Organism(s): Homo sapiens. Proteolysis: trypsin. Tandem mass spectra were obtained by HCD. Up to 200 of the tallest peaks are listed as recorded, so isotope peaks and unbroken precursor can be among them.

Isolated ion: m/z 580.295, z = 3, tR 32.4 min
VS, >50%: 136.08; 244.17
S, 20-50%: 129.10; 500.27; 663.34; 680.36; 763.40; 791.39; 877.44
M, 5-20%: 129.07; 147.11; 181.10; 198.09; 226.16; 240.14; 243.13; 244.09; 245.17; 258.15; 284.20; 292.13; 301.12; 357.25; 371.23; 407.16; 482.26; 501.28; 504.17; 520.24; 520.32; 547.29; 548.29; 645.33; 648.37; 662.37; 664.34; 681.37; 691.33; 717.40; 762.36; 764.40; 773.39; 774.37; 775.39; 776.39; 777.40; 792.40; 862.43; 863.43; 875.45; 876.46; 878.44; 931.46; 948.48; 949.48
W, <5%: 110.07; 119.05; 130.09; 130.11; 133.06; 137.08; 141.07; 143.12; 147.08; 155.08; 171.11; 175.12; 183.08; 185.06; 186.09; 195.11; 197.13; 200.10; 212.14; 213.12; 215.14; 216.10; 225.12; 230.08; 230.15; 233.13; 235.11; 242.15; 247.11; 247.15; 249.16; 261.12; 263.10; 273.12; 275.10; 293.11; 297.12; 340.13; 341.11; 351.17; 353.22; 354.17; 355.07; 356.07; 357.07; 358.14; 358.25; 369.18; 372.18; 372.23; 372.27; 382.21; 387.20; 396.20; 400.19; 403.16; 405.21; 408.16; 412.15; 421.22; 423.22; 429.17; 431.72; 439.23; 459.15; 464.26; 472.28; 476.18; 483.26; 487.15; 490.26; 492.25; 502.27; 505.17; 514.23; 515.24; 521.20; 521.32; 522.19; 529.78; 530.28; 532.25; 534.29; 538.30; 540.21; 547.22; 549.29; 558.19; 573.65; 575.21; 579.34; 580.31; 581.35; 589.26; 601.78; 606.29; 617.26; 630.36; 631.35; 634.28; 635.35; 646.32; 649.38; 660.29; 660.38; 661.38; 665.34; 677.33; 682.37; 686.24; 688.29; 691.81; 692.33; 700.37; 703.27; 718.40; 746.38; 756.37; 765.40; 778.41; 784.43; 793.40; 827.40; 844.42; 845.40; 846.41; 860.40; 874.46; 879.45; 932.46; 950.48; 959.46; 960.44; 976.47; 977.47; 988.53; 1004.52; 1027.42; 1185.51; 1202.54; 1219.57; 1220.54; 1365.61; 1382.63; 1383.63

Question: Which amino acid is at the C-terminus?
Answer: Lysine, written K.

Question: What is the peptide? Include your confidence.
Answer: KELEYQANN[+0.9840]QYIPK 99%

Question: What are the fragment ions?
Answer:
| m/z | ion |
|---|---|
| 244.17 | y2 |
| 136.08 | immonium Y |
| 500.27 | b4 |
| 663.34 | b5 |
| 877.44 | y7 |
| 129.10 | y1-H2O |
| 763.40 | y6 |
| 791.39 | b6 |
| 648.37 | y5 |
| 948.48 | y8 |
| 292.13 | int. YQ |
| 226.16 | y2-H2O |
| 147.11 | y1 |
| 407.16 | int. N[+0.9840]QY |
| 862.43 | b7 |
| 520.32 | y4 |
| 664.34 | b5 isotope |
| 645.33 | b5-H2O |
| 878.44 | y7 isotope |
| 245.17 | y2 isotope |
| 244.09 | int. N[+0.9840]Q |
| 482.26 | b4-H2O |
| 371.23 | b3 |
| 764.40 | y6 isotope |
| 949.48 | y8 isotope |
| 357.25 | y3 |
| 501.28 | b4 isotope |
| 792.40 | b6 isotope |
| 258.15 | b2 |
| 240.14 | b2-H2O |
| 773.39 | b6-H2O |
| 774.37 | b6-NH3 |
| 243.13 | int. EL |
| 863.43 | b7 isotope |
| 520.24 | int. N[+0.9840]QYI |
| 931.46 | y8-NH3 |
| 649.38 | y5 isotope |
| 186.09 | int. AN |
| 275.10 | int. EY-H2O |
| 976.47 | b8 |
| 1219.57 | b10 |
| 631.35 | y5-NH3 |
| 358.14 | int. NN[+0.9840]Q |
| 130.09 | y1-NH3 |
| 353.22 | b3-H2O |
| 137.08 | immonium Y isotope |
| 396.20 | b6(2+) |
| 372.18 | int. ELE |
| 977.47 | b8 isotope |
| 845.40 | b7-NH3 |
| 405.21 | int. QYI |
| 215.14 | int. EL-CO |
| 521.20 | int. NN[+0.9840]QY |
| 521.32 | y4 isotope |
| 216.10 | int. N[+0.9840]Q-CO |
| 879.45 | y7 2nd isotope |
| 472.28 | a4 |
| 225.12 | int. EL-H2O |
| 932.46 | y8-NH3 isotope |
| 408.16 | int. N[+0.9840]QY isotope |
| 1382.63 | b11 |
| 1202.54 | b10-NH3 |
| 230.08 | int. NN[+0.9840] |
| 665.34 | b5 2nd isotope |
| 793.40 | b6 2nd isotope |
| 130.11 | y1-H2O isotope |
| 439.23 | y7(2+) |
| 293.11 | int. EY |
| 950.48 | y8 2nd isotope |
| 765.40 | y6 2nd isotope |
| 691.81 | b11(2+) |
| 1383.63 | b11 isotope |
| 230.15 | a2 |
| 358.25 | y3 isotope |
| 429.17 | int. QANN[+0.9840] |
| 200.10 | int. QA |
| 844.42 | b7-H2O |
| 354.17 | int. ELE-H2O |
| 387.20 | b6-H2O(2+) |
| 382.21 | y6(2+) |
| 431.72 | b7(2+) |

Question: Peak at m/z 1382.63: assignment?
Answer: Peak m/z 1382.63 -> b11: the first 11 residues (KELEYQANNQY), charge 1+.

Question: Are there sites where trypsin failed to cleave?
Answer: Yes; the enzyme missed 1, after K1.